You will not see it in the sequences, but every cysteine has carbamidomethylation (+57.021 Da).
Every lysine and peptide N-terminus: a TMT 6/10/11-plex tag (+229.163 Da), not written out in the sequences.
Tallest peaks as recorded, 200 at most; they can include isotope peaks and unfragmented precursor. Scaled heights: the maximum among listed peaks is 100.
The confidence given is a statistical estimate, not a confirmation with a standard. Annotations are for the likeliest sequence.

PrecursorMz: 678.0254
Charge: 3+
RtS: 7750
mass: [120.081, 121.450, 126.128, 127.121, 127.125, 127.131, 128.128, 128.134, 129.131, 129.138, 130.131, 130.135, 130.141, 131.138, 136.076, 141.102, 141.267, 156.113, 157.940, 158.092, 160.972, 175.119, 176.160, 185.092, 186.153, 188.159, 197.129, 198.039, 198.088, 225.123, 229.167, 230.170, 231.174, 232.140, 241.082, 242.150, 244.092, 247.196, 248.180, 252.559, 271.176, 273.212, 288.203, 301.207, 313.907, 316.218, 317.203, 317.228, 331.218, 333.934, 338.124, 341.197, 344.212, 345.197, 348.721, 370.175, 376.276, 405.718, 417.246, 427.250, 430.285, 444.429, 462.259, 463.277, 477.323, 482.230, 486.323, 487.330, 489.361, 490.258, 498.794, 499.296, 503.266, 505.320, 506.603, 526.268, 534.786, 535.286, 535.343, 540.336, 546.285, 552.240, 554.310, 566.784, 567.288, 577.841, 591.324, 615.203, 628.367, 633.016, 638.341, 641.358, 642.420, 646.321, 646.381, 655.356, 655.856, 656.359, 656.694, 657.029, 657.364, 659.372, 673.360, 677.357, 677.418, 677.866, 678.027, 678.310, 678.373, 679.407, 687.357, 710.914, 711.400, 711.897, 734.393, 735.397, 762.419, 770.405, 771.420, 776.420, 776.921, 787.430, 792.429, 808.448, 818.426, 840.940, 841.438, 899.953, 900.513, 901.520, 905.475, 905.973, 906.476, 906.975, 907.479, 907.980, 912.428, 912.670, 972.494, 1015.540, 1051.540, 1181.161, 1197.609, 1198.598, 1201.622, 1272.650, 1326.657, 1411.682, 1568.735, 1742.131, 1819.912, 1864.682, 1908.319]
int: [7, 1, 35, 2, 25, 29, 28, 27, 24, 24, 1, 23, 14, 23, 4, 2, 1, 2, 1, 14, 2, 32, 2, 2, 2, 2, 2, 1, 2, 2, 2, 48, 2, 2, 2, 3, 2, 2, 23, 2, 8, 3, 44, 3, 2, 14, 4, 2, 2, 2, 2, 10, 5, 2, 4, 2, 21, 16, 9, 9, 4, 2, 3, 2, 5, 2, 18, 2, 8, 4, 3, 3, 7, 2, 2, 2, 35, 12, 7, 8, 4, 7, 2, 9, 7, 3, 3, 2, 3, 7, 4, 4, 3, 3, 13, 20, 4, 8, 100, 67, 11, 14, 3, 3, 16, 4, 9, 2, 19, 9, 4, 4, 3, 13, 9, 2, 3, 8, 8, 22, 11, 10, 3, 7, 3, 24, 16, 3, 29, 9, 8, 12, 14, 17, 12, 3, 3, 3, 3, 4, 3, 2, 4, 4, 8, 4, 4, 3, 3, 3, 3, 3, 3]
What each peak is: 656.694 is p-CH4SO+++; 657.029 is p-CH4SO+++ isotope; 230.170 is whole tag; 288.203 is y(2); 126.128 is reporter ion; 175.119 is y(1); 127.131 is reporter ion; 900.513 is y(7); 128.128 is reporter ion; 128.134 is reporter ion; 127.125 is reporter ion; 129.138 is reporter ion; 129.131 is reporter ion; 131.138 is reporter ion; 130.135 is reporter ion; 659.372 is y(5); 130.141 is reporter ion; 316.218 is a(1); 158.092 is y(1)-NH3; 657.364 is p-CH4SO+++ 2nd isotope; 787.430 is y(6); 566.784 is b(7)++; 417.246 is y(3); 678.027 is p+++; 901.520 is y(7) isotope; 427.250 is b(2)-CH4SO; 271.176 is y(2)-NH3; 540.336 is b(3)-CH4SO; 770.405 is y(6)-NH3; 771.420 is y(12)++; 567.288 is b(7)++ isotope; 344.212 is b(1); 641.358 is y(5)-H2O; 687.357 is b(9)++; 1272.650 is y(10); 546.285 is y(4); 1015.540 is y(8); 762.419 is y(12)-H2O++; 231.174 is whole tag isotope; 127.121 is reporter ion; 130.131 is reporter ion
Likeliest peptide: NM[Oxidation]IREQDLQLEELR (prob. 99%)
Modified residues: oxidation on M2
Calculated monoisotopic mass: 2031.0622 Da
Precursor mass error: -3.8 ppm
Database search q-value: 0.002
From protein: General vesicular transport factor p115 (USO1, O60763)
Organism: Homo sapiens
Observed mass: 2031.054 Da
Residues whose order the peaks leave open: I3-R4, E5-Q6

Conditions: Biological source: Homo sapiens. The sample: material: lung tissue; clinical group: never-smoker lung adenocarcinoma without EGFR or ALK alteration; extract: tryptic peptides, high-pH reversed-phase fraction, global proteome; fraction: 17. Digestion protease: trypsin. Peptides were fragmented with HCD and the spectra were recorded on Q Exactive.